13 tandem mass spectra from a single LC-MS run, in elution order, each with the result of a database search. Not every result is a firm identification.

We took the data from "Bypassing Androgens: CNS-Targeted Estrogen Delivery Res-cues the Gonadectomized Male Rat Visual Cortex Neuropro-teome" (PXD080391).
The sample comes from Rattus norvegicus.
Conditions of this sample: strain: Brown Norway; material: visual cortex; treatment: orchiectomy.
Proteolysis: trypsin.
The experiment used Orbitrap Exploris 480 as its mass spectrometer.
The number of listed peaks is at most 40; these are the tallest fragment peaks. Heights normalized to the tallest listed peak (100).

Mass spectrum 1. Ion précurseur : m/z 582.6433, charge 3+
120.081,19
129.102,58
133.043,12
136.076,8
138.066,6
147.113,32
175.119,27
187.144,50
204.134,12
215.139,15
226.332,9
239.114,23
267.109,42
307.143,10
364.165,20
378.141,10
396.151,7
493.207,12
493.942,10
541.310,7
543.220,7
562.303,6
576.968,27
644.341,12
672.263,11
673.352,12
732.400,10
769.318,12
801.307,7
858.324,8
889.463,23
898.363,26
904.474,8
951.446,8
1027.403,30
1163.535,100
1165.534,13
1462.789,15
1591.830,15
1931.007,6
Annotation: 175.119 y1; 541.310 y5; 562.303 y11²⁺; 493.942 y14³⁺; 267.109 b2; 1462.789 y14-NH3; 1591.830 y15-NH3; 239.114 a2; 576.968 prec-NH3³⁺
Rank 1: HESLRPGGQSRPPTAR (highly likely)
Probably co-isolated: HEEFEEGC(+57.02)K (2+, m/z 582.73): 147.113 y1; 307.143 y2; 364.165 y3; 396.151 b3; 493.207 y4; 543.220 b4; 672.263 b5; 769.318 y6; 801.307 b6; 858.324 b7; 898.363 y7; 1027.403 y8

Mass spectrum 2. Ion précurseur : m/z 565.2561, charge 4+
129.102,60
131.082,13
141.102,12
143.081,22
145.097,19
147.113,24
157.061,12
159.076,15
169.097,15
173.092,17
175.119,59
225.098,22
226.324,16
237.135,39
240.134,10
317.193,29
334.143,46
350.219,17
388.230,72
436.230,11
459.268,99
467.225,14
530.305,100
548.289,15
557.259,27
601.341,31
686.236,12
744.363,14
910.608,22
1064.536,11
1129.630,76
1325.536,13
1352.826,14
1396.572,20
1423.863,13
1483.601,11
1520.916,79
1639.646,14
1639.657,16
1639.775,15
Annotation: 175.119 y1; 317.193 y3; 388.230 y4; 459.268 y5; 530.305 y6; 601.341 y7; 225.098 b2; 686.236 b7; 1325.536 b13; 1396.572 b14; 1483.601 b15; 1639.657 b17-H2O; 131.082 int AS-CO; 143.081 int AA; 159.076 int AS
Rank 1: HSDSGSDSKHEASASSSAAAAAAR (highly likely)
Probably co-isolated: ATPAADGKAPLTKPVKK (3+, m/z 565.00): 147.113 y1; 173.092 b2; 910.608 y8; 1352.826 y13; 1423.863 y14; 1520.916 y15

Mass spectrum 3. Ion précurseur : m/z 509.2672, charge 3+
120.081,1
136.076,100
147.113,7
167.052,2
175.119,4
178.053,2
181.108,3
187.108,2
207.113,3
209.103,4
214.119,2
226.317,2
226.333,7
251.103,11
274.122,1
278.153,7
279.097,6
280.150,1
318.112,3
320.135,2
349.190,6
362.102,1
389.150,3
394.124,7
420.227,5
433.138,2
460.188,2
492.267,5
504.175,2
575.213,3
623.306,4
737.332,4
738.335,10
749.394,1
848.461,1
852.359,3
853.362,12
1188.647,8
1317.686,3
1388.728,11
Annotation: 175.119 y1; 749.394 y6; 848.461 y7; 1188.647 y10; 1317.686 y11; 1388.728 y12; 209.103 b2; 320.135 b3-H2O; 181.108 a2; 120.081 immonium F
Rank 1: HAEPSRVGELFQR (highly likely)
Probably co-isolated: YDDMAAAMK (2+, m/z 508.21): 147.113 y1; 278.153 y2; 279.097 b2; 349.190 y3; 394.124 b3; 420.227 y4; 737.332 y7; 852.359 y8

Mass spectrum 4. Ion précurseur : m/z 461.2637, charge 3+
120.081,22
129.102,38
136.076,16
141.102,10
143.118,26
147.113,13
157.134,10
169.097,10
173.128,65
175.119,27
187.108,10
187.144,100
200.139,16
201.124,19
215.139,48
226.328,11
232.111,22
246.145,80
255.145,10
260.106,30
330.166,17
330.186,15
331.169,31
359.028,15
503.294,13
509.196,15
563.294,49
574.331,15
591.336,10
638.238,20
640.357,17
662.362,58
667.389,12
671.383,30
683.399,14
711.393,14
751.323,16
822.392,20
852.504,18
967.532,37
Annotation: 175.119 y1; 503.294 y4; 574.331 y5; 671.383 y6; 169.097 b2; 640.357 b6; 711.393 b7; 141.102 a2; 683.399 a7; 120.081 immonium F
Rank 1: APRPFAAPALSQR (highly likely)

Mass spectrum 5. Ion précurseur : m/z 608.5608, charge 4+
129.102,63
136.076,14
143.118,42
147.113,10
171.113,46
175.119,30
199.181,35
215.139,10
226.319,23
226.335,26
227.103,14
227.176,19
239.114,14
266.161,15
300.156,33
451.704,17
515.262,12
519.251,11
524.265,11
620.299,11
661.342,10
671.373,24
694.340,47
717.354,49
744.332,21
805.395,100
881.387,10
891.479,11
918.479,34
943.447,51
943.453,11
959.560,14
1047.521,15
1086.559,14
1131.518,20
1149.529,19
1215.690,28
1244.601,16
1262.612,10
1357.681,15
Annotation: 175.119 y1; 519.251 y4; 620.299 y5; 717.354 y6; 943.447 y8; 227.176 b2; 1262.612 y11-H2O; 1357.681 b12-H2O; 199.181 a2
Rank 1: ILVQEDRAPEHSIPEPTQTDR (highly likely)
Probably co-isolated: GLEISGTFTHR (2+, m/z 609.32): 171.113 b2; 300.156 b3; 661.342 y5; 805.395 y7; 918.479 y8; 1047.521 y9

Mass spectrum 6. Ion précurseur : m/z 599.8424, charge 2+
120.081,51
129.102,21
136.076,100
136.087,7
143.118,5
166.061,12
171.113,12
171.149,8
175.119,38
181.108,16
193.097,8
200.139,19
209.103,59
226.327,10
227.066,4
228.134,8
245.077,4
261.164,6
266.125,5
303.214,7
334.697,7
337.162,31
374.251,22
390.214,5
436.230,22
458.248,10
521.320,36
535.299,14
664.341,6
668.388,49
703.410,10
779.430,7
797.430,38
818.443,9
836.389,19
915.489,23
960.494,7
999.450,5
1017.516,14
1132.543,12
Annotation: 175.119 y1; 703.410 y7; 818.443 y8; 915.489 y9; 458.248 y9²⁺; 171.113 b2; 143.118 a2
Rank 1: VALPDGATVTVR (highly likely)
Probably co-isolated: AHQVVEDGYEFFAKR (3+, m/z 599.30): 209.103 b2; 303.214 y2; 337.162 b3; 374.251 y3; 436.230 b4; 521.320 y4; 535.299 b5; 664.341 b6; 668.388 y5; 797.430 y6; 836.389 b8; 960.494 y7; 999.450 b9; 1017.516 y8; 1132.543 y9

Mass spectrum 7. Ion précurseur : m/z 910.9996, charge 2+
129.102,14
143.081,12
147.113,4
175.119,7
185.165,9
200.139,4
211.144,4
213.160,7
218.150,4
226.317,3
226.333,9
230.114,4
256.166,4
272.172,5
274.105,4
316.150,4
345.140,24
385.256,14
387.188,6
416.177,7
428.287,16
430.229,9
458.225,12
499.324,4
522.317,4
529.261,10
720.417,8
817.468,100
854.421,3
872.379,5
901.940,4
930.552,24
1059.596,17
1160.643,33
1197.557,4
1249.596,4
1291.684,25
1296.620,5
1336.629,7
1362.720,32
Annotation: 147.113 y1; 218.150 y2; 854.421 y7; 1197.557 y10; 1296.620 y11; 200.139 b2; 129.102 y1-H2O
Rank 1: AKVLLVVDEPHTDWAK (highly likely)
Probably co-isolated: AASDIAMTELPPTHPIR (2+, m/z 910.47): 143.081 b2; 175.119 y1; 230.114 b3; 345.140 b4; 385.256 y3; 458.225 b5; 522.317 y4; 529.261 b6; 720.417 y6; 817.468 y7; 930.552 y8; 1059.596 y9; 1160.643 y10; 1291.684 y11; 1362.720 y12

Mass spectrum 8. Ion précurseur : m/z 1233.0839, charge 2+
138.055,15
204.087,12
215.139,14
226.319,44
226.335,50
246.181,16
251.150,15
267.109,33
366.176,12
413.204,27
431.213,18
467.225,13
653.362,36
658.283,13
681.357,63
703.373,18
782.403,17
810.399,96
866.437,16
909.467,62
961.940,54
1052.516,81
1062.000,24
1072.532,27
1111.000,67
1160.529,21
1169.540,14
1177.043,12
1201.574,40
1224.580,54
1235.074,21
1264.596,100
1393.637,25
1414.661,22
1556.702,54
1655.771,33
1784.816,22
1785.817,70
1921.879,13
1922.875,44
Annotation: 246.181 y2; 703.373 y6; 866.437 y7; 1052.516 y8; 1264.596 y10; 1393.637 y11; 1556.702 y12; 1655.771 y13; 1784.816 y14; 1921.879 y15; 215.139 b2; 431.213 b4; 681.357 b6; 810.399 b7; 909.467 b8; 1072.532 b9; 1201.574 b10; 413.204 b4-H2O; 653.362 a6; 782.403 a7; 1224.580 prec-NH3²⁺; 251.150 int LH; 267.109 int HE; 366.176 int HEV; 467.225 int ESLH
Rank 1: LTESLHEVYEPDWYGREDVK (almost certain)

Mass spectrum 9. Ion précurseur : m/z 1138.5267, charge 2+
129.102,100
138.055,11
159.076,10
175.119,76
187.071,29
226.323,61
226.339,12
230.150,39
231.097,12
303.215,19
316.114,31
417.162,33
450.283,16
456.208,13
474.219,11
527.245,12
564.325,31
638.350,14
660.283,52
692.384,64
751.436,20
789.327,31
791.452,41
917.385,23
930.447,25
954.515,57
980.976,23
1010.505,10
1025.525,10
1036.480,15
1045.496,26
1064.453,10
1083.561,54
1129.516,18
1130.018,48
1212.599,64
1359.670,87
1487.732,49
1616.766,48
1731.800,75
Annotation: 175.119 y1; 303.215 y2; 450.283 y3; 564.325 y4; 692.384 y5; 791.452 y6; 954.515 y7; 1083.561 y8; 1212.599 y9; 1359.670 y10; 1487.732 y11; 1616.766 y12; 1731.800 y13; 930.447 y14²⁺; 980.976 y15²⁺; 1045.496 y16²⁺; 187.071 b2; 316.114 b3; 417.162 b4; 660.283 b6; 789.327 b7; 917.385 b8; 1064.453 b9; 527.245 b5-H2O; 159.076 a2; 1129.516 prec-H2O²⁺; 1130.018 prec-NH3²⁺; 230.150 int TK; 231.097 int ET; 474.219 int DETK
Rank 1: ADETKDEQFEEYVQNFKR (almost certain)

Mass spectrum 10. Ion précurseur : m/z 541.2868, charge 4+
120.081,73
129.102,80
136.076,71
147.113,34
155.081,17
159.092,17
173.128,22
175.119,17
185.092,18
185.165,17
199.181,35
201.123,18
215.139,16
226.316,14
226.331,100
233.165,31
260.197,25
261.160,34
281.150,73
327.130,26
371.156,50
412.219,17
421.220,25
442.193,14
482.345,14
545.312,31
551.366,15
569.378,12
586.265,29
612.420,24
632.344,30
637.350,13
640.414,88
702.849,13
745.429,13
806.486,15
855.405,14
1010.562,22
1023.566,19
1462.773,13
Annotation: 147.113 y1; 260.197 y2; 702.849 b12²⁺; 129.102 y1-H2O; 136.076 immonium Y; 159.092 immonium W
Rank 1: KAQGWQGLKEYDQALADLK (about even)

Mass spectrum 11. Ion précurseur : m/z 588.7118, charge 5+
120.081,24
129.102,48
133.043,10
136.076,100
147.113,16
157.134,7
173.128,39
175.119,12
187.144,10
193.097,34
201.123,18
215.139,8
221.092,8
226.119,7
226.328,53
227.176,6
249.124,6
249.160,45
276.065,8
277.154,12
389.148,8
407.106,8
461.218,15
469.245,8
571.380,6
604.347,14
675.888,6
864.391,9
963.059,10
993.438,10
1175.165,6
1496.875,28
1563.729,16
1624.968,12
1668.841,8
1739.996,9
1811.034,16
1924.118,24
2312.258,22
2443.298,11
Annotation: 147.113 y1; 571.380 y5; 1496.875 y12; 1624.968 y13; 1739.996 y14; 1811.034 y15; 604.347 y15³⁺; 1924.118 y16; 2312.258 y19; 2443.298 y20; 277.154 b2; 129.102 y1-H2O; 249.160 a2; 187.144 int LT-CO; 193.097 int GY-CO; 215.139 int LT; 221.092 int GY; 227.176 int LL; 276.065 int C(+57.02)D; 389.148 int C(+57.02)DL; 407.106 int MC(+57.02)D; 120.081 immonium F; 133.043 immonium C(cam); 136.076 immonium Y
Rank 1: YLGYMC(+57.02)DLLADKPYRPHFKPLTIK (highly likely)

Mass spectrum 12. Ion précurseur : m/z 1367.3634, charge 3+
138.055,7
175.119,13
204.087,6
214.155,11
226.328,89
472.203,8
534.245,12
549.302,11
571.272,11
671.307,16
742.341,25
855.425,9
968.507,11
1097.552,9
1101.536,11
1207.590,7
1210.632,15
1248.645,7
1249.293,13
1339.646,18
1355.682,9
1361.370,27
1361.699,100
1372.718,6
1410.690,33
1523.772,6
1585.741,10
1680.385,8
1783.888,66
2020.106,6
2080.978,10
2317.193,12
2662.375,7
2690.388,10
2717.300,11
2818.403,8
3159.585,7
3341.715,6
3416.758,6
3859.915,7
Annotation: 175.119 y1; 534.245 y4; 671.307 y5; 742.341 y6; 855.425 y7; 968.507 y8; 1097.552 y9; 1339.646 y11; 1410.690 y12; 1523.772 y13; 1783.888 y15; 2080.978 y17; 3159.585 y27; 1248.645 y33³⁺; 472.203 b4; 571.272 b5; 2020.106 b19; 2317.193 b21; 2690.388 b24; 1372.718 b25-NH3²⁺; 3341.715 b30-NH3; 214.155 a2; 1361.370 prec-H2O³⁺; 1361.699 prec-NH3³⁺
Rank 1: QIDDVLSVASVRPAVLQVEC(+57.02)HPYLAQNELIAHC(+57.02)QAR (highly likely)

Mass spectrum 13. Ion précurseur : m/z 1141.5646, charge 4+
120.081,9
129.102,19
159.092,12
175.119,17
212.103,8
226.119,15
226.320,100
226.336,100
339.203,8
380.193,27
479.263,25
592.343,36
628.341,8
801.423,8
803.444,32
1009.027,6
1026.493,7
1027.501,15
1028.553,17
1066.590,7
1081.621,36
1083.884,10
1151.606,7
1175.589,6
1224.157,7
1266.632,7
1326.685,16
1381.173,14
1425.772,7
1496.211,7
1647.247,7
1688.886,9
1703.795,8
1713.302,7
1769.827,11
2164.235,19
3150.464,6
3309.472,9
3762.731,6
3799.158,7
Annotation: 1081.621 y9; 1326.685 y11; 1425.772 y12; 1151.606 y19²⁺; 3309.472 y27; 380.193 b3; 479.263 b4; 592.343 b5; 803.444 b7; 1028.553 b9; 129.102 y1-H2O; 339.203 int PQL; 120.081 immonium F; 159.092 immonium W
Rank 1: LEHVLPNPQLLC(+57.02)C(+57.02)DNTQNDANTKEFWVNMPNLMTHLKK (highly likely)